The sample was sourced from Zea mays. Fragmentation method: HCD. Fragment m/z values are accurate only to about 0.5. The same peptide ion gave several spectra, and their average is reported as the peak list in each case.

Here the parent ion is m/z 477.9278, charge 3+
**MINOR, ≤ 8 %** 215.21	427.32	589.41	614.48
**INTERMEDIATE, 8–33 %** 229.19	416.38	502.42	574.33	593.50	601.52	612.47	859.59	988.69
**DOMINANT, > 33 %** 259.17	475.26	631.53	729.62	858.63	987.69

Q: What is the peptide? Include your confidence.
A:
#1 DLSEEEVITLRK: high

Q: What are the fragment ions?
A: 416.38 y3+, 259.17 y4++, 729.62 y6+, 858.63 y7+, 987.69 y8+, 229.19 b2+, 574.33 b5+, 612.47 y5-H2O+, 593.50 y10-H2O++, 427.32 b4-H2O+, 859.59 y7+ M+1, 988.69 y8+ M+1